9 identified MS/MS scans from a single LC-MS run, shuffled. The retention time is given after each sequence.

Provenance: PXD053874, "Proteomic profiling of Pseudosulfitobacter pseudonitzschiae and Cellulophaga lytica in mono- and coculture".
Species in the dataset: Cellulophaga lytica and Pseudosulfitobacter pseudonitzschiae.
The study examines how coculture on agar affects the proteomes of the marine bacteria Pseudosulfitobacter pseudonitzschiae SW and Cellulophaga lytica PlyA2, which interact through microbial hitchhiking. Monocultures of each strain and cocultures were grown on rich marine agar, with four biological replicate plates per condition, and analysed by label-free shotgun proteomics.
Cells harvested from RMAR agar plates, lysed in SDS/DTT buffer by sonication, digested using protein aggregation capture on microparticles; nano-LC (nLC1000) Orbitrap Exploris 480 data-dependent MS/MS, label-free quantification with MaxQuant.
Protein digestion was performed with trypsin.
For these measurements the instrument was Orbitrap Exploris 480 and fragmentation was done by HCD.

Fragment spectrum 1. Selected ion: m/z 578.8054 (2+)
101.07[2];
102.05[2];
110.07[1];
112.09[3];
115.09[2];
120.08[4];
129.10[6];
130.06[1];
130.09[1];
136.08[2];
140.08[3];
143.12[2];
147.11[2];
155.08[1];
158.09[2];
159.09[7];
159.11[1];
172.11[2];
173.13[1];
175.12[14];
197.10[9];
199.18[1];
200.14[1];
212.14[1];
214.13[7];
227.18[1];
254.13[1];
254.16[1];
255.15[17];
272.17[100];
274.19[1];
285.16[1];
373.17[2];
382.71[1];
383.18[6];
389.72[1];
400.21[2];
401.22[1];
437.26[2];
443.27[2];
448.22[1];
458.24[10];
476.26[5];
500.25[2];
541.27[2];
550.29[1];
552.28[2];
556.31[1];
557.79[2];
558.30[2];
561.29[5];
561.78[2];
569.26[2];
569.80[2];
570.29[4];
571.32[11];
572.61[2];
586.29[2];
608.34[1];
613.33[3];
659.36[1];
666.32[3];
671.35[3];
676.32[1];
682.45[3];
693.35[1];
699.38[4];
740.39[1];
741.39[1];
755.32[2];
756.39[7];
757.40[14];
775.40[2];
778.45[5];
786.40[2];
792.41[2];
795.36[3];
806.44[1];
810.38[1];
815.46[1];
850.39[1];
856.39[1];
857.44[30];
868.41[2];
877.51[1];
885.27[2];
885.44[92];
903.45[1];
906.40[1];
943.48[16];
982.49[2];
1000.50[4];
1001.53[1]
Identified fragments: 175.12: y1 | 272.17: y2 | 401.22: y3 | 458.24: y4 | 571.32: y5 | 757.40: y6 | 943.48: y7 | 550.29: y8^2+ | 214.13: b2 | 400.21: b3 | 586.29: b4 | 699.38: b5 | 756.39: b6 | 885.44: b7 | 982.49: b8 | 158.09: y1-NH3 | 254.16: y2-H2O | 255.15: y2-NH3 | 197.10: b2-NH3 | 383.18: b3-NH3 | 569.26: b4-NH3 | 868.41: b7-NH3 | 857.44: a7 | 569.80: precursor-H2O^2+ | 570.29: precursor-NH3^2+ | 373.17: internal WW | 102.05: imm. E | 112.09: imm. R-NH3 | 159.09: imm. W
Proposed peptides:
#1 GRWWLGEPR - 99%
tR = 28.3 min

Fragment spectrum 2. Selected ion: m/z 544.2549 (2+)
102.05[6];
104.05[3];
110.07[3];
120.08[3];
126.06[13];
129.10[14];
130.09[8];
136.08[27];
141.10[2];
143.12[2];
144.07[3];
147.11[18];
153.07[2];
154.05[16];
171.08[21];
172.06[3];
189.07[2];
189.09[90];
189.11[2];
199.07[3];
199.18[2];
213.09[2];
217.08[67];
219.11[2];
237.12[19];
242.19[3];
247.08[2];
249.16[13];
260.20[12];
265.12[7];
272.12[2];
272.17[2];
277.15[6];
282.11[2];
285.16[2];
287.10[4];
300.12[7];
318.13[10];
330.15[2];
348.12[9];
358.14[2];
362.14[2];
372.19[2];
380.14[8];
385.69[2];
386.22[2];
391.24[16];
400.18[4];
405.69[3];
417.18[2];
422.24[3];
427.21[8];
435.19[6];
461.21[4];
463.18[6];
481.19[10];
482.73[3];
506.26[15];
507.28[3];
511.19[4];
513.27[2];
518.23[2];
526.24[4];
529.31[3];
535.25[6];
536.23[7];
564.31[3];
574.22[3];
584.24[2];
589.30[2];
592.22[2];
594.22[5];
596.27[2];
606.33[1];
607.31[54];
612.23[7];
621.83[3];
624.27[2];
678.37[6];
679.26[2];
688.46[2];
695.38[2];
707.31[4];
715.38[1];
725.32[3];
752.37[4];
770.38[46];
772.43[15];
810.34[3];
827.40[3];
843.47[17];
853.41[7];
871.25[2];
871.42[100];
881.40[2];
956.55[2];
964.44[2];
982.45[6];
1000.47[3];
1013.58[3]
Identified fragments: 147.11: y1 | 260.20: y2 | 391.24: y3 | 506.26: y4 | 607.31: y5 | 770.38: y6 | 385.69: y6^2+ | 871.42: y7 | 1000.47: y8 | 217.08: b2 | 318.13: b3 | 481.19: b4 | 129.10: y1-H2O | 130.09: y1-NH3 | 242.19: y2-H2O | 589.30: y5-H2O | 752.37: y6-H2O | 853.41: y7-H2O | 427.21: y7-H2O^2+ | 982.45: y8-H2O | 199.07: b2-H2O | 300.12: b3-H2O | 463.18: b4-H2O | 679.26: b6-H2O | 189.09: a2 | 535.25: precursor-H2O^2+ | 237.12: internal TY-CO | 265.12: internal TY | 362.14: internal YTD-H2O | 380.14: internal YTD | 461.21: internal TDML | 511.19: internal YTDM | 102.05: imm. E | 104.05: imm. M | 136.08: imm. Y
Proposed peptides:
#1 SETYTDMLK - 99%
Likely interfering peptide: YLLDNGIAPERVSGK (3+), giving 277.15: b2 | 772.43: y7 | 843.47: y8 | 956.55: y9 | 1013.58: y10
tR = 25.2 min

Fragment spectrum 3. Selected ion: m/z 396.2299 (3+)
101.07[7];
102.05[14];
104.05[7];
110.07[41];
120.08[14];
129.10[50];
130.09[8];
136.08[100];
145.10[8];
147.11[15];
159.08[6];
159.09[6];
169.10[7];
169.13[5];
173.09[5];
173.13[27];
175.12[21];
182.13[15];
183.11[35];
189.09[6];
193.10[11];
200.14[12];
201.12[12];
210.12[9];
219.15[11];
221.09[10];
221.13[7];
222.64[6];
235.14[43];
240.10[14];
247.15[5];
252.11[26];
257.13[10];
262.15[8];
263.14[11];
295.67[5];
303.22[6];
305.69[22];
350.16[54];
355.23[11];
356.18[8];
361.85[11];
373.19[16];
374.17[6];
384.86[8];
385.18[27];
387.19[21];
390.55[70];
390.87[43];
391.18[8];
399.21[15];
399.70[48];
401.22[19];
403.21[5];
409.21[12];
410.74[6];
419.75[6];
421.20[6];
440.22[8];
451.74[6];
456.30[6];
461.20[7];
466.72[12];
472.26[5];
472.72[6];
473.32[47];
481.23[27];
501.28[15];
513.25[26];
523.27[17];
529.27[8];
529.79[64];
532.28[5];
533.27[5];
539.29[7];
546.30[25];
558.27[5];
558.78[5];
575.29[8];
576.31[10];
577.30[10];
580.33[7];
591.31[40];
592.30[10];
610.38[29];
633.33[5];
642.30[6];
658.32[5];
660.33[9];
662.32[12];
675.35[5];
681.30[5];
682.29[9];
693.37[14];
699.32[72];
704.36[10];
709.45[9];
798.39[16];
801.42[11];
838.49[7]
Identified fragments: 175.12: y1 | 303.22: y2 | 473.32: y4 | 610.38: y5 | 305.69: y5^2+ | 709.45: y6 | 355.23: y6^2+ | 838.49: y7 | 419.75: y7^2+ | 501.28: y8^2+ | 529.79: y9^2+ | 577.30: b5 | 200.14: y3-NH3^2+ | 456.30: y4-NH3 | 410.74: y7-H2O^2+ | 169.10: b2-NH3 | 461.20: b4-NH3 | 390.55: precursor-NH3^3+ | 102.05: imm. E | 110.07: imm. H | 136.08: imm. Y
Proposed peptides:
#1 KGYEVHGLKR - 95%
#2 KGYEVHGIKR - 5%
Mass alone cannot separate the I and L versions.
tR = 8.6 min

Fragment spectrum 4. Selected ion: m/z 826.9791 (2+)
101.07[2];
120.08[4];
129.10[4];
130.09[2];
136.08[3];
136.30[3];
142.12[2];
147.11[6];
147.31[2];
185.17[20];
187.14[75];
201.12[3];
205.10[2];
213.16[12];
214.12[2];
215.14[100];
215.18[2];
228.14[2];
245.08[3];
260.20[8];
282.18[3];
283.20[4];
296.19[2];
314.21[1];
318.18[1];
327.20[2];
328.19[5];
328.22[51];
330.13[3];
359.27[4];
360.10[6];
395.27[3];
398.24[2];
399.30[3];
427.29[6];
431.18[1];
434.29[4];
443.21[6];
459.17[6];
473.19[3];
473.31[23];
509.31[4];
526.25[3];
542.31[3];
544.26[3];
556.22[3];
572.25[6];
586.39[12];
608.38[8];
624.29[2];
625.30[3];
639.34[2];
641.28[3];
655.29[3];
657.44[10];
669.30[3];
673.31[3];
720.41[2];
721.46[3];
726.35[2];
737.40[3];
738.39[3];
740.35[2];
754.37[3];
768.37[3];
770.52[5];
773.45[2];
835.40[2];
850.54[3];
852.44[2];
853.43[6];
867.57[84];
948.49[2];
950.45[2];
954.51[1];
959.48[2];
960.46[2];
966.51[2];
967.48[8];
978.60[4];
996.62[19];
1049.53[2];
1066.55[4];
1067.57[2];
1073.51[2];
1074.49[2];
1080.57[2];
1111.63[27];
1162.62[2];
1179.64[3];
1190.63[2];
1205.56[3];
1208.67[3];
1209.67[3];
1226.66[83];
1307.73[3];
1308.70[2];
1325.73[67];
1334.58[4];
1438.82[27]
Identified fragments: 147.11: y1 | 260.20: y2 | 359.27: y3 | 473.31: y4 | 586.39: y5 | 770.52: y7 | 867.57: y8 | 434.29: y8^2+ | 996.62: y9 | 1111.63: y10 | 1226.66: y11 | 1325.73: y12 | 1438.82: y13 | 215.14: b2 | 328.22: b3 | 427.29: b4 | 542.31: b5 | 1067.57: b10 | 129.10: y1-H2O | 130.09: y1-NH3 | 850.54: y8-NH3 | 978.60: y9-H2O | 1307.73: y12-H2O | 1308.70: y12-NH3 | 639.34: b6-H2O | 768.37: b7-H2O | 187.14: a2 | 399.30: a4 | 185.17: internal IV-CO | 213.16: internal IV | 214.12: internal NV | 228.14: internal IN | 245.08: internal DE | 282.18: internal PLA | 327.20: internal INV | 328.19: internal IVD | 330.13: internal VDD | 360.10: internal DDE | 395.27: internal PLAI | 398.24: internal AINV | 443.21: internal IVDD | 459.17: internal VDDE | 509.31: internal PLAIN | 608.38: internal PLAINV
Proposed peptides:
#1 TIIVDDEPLAINVLK - 99%
tR = 39.7 min

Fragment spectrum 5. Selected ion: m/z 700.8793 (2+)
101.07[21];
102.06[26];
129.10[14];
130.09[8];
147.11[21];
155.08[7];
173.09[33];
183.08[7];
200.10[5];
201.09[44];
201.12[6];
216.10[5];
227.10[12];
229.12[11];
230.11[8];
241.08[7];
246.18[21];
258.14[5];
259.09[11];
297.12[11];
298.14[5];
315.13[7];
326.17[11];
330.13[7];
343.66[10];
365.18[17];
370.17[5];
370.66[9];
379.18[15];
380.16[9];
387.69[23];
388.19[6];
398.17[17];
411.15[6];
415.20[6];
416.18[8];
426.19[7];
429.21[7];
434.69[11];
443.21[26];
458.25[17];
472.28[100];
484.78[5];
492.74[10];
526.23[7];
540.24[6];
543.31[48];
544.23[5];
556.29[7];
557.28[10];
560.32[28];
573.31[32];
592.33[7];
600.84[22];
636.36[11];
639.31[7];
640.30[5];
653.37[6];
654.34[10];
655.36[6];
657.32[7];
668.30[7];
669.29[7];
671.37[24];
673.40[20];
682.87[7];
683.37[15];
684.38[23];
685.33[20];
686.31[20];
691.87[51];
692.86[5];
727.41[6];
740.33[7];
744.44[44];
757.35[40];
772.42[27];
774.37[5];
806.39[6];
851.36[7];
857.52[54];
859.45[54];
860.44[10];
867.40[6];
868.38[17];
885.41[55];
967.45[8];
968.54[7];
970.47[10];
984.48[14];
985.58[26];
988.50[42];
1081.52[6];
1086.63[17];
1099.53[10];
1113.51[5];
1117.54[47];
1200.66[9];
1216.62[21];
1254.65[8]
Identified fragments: 147.11: y1 | 560.32: y4 | 673.40: y5 | 744.44: y6 | 857.52: y7 | 985.58: y8 | 1086.63: y9 | 1200.66: y10 | 600.84: y10^2+ | 636.36: y11^2+ | 201.09: b2 | 315.13: b3 | 416.18: b4 | 544.23: b5 | 657.32: b6 | 1254.65: b11 | 129.10: y1-H2O | 130.09: y1-NH3 | 258.14: y2-H2O | 727.41: y6-NH3 | 968.54: y8-NH3 | 484.78: y8-NH3^2+ | 592.33: y10-NH3^2+ | 183.08: b2-H2O | 297.12: b3-H2O | 398.17: b4-H2O | 526.23: b5-H2O | 639.31: b6-H2O | 640.30: b6-NH3 | 102.06: a1 | 173.09: a2 | 388.19: a4 | 691.87: precursor-H2O^2+ | 101.07: imm. Q
Proposed peptides:
#1 EANTQLAIRQEK - 99%
Likely interfering peptide: AEEKNNAQVEESTQAPEVK (3+), giving 246.18: y2 | 330.13: b3 | 472.28: y4 | 543.31: y5 | 671.37: y6 | 686.31: b6 | 757.35: b7 | 772.42: y7 | 859.45: y8 | 885.41: b8 | 988.50: y9 | 1117.54: y10
tR = 11.7 min

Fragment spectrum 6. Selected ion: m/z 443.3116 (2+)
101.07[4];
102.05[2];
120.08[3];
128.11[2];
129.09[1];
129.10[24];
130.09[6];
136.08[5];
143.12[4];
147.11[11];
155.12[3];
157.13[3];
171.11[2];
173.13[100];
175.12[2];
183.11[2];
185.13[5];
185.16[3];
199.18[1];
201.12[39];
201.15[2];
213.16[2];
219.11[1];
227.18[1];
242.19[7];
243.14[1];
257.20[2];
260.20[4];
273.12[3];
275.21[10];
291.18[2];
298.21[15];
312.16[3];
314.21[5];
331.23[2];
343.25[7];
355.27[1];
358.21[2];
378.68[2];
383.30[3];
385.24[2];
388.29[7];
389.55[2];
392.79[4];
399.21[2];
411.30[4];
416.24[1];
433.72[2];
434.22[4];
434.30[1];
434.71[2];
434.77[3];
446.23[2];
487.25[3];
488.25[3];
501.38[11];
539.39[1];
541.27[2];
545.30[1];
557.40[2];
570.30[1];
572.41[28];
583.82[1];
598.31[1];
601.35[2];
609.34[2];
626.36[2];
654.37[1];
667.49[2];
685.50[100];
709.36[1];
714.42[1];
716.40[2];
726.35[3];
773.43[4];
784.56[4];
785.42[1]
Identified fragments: 147.11: y1 | 275.21: y2 | 388.29: y3 | 501.38: y4 | 572.41: y5 | 685.50: y6 | 343.25: y6^2+ | 784.56: y7 | 392.79: y7^2+ | 201.12: b2 | 314.21: b3 | 385.24: b4 | 129.10: y1-H2O | 130.09: y1-NH3 | 257.20: y2-H2O | 183.11: b2-H2O | 173.13: a2 | 157.13: internal LA-CO | 185.13: internal LA | 185.16: internal VL-CO | 199.18: internal LL-CO | 213.16: internal VL | 227.18: internal LL | 242.19: internal LK | 298.21: internal LAL | 355.27: internal LLK | 411.30: internal LALL
Proposed peptides:
#1 TVLALLKK - 99%
tR = 24.9 min

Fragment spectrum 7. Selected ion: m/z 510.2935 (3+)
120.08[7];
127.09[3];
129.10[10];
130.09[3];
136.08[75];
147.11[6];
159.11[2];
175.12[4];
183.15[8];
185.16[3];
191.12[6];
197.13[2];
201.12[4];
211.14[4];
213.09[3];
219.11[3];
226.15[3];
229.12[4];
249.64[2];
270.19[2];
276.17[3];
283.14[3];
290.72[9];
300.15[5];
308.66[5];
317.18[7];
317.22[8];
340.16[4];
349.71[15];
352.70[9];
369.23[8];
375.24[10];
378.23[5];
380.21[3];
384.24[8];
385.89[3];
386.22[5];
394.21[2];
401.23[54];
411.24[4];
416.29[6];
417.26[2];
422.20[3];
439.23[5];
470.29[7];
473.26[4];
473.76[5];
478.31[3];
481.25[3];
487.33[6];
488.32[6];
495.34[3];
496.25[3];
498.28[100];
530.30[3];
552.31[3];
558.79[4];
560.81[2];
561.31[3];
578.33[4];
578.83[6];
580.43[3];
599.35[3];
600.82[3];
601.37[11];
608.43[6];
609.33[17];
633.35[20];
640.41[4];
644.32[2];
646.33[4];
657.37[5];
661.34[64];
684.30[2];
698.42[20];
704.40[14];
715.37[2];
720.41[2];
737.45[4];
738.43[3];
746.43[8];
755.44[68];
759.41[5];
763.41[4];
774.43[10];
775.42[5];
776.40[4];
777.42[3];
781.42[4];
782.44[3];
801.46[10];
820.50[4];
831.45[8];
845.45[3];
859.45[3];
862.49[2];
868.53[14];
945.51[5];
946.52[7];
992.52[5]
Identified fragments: 147.11: y1 | 317.22: y3 | 159.11: y3^2+ | 416.29: y4 | 487.33: y5 | 601.37: y6 | 698.42: y7 | 349.71: y7^2+ | 755.44: y8 | 378.23: y8^2+ | 868.53: y9 | 270.19: b2 | 384.24: b3 | 498.28: b4 | 249.64: b4^2+ | 661.34: b5 | 774.43: b6 | 831.45: b7 | 129.10: y1-H2O | 130.09: y1-NH3 | 127.09: b2-NH3^2+ | 481.25: b4-NH3 | 644.32: b5-NH3 | 470.29: a4 | 633.35: a5 | 746.43: a6 | 283.14: internal PNA | 340.16: internal GPNA | 439.23: internal PNAVG | 552.31: internal PNAVGI | 136.08: imm. Y
Proposed peptides:
#1 RINNYLGPNAVGIK - 99%
tR = 24.2 min

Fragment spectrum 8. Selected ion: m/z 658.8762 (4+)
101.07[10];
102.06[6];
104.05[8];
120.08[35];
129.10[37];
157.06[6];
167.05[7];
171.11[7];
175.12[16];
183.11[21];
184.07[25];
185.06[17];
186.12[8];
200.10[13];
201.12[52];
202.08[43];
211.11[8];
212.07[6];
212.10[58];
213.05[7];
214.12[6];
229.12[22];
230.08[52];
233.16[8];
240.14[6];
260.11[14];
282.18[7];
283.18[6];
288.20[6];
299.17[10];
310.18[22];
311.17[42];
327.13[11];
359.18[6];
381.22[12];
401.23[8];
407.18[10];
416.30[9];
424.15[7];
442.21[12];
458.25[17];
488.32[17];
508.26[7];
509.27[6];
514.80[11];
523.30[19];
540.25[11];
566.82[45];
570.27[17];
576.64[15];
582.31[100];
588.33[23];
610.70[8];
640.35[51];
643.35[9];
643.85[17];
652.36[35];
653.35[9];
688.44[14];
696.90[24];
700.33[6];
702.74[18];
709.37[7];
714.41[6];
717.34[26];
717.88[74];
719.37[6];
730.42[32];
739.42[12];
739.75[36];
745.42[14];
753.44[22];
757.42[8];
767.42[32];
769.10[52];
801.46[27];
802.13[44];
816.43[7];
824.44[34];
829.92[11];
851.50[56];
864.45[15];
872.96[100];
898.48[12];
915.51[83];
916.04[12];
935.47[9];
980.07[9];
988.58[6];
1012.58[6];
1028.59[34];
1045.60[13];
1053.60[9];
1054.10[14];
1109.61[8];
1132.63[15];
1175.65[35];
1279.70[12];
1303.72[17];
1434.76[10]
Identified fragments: 175.12: y1 | 488.32: y4 | 688.44: y6 | 988.58: y9 | 1045.60: y10 | 523.30: y10^2+ | 1132.63: y11 | 566.82: y11^2+ | 1279.70: y12 | 640.35: y12^2+ | 696.90: y13^2+ | 753.44: y14^2+ | 851.50: y16^2+ | 610.70: y17^3+ | 980.07: y18^2+ | 1053.60: y19^2+ | 702.74: y19^3+ | 745.42: y20^3+ | 769.10: y21^3+ | 802.13: y22^3+ | 229.12: b2 | 915.51: b17^2+ | 514.80: y10-NH3^2+ | 211.11: b2-H2O | 310.18: b3-H2O | 381.22: b4-H2O | 509.27: b5-H2O | 102.06: a1 | 201.12: a2 | 184.07: internal SGG-H2O | 202.08: internal SGG | 299.17: internal VAQ | 101.07: imm. Q | 120.08: imm. F | 1054.10: y19^2+ 13C
Proposed peptides:
#1 EVVAQFEKPVLLFSGGKDSITLVR - 99%
Likely interfering peptide: NDPNVMQFINAANEKLR (3+), giving 230.08: b2 | 288.20: y2 | 327.13: b3 | 416.30: y3 | 730.42: y6 | 801.46: y7 | 1028.59: y9 | 1175.65: y10 | 1303.72: y11 | 1434.76: y12
tR = 38.0 min

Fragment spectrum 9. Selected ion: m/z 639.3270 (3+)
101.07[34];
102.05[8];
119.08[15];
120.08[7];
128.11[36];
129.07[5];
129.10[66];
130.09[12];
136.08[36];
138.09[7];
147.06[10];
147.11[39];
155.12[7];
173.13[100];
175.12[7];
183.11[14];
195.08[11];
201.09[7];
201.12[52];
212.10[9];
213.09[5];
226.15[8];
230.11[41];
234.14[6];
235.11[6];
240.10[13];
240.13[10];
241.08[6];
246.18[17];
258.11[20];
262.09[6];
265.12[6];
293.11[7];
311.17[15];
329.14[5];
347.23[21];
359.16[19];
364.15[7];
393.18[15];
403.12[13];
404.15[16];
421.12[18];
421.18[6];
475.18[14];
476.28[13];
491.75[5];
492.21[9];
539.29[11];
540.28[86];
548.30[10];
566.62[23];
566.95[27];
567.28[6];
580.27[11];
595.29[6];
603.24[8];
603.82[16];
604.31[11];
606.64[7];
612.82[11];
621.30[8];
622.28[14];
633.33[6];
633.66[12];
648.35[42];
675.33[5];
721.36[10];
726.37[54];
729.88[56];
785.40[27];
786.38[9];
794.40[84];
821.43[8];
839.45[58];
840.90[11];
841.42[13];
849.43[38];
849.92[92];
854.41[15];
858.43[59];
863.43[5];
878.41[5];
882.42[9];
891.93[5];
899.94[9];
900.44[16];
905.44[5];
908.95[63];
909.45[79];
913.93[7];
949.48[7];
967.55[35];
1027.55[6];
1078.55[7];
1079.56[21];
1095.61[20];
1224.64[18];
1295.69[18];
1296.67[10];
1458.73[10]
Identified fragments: 147.11: y1 | 246.18: y2 | 347.23: y3 | 476.28: y4 | 726.37: y6 | 839.45: y7 | 967.55: y8 | 1095.61: y9 | 1224.64: y10 | 1295.69: y11 | 648.35: y11^2+ | 729.88: y12^2+ | 794.40: y13^2+ | 858.43: y14^2+ | 908.95: y15^2+ | 201.12: b2 | 129.10: y1-H2O | 130.09: y1-NH3 | 603.82: y10-H2O^2+ | 604.31: y10-NH3^2+ | 721.36: y12-NH3^2+ | 785.40: y13-H2O^2+ | 849.43: y14-H2O^2+ | 849.92: y14-NH3^2+ | 899.94: y15-H2O^2+ | 900.44: y15-NH3^2+ | 183.11: b2-H2O | 311.17: b3-H2O | 173.13: a2 | 633.33: precursor-H2O^3+ | 201.09: internal AE | 212.10: internal TQ-H2O | 230.11: internal TQ | 235.11: internal YA | 240.10: internal QE-H2O | 258.11: internal QE | 265.12: internal EY-CO | 293.11: internal EY | 359.16: internal TQE | 364.15: internal EYA | 492.21: internal QEYA | 101.07: imm. Q | 102.05: imm. E | 136.08: imm. Y | 633.66: precursor-H2O^3+ 13C | 909.45: y15^2+ 13C
Proposed peptides:
#1 VTQEYAEQKLSYETVK - 99%
tR = 21.0 min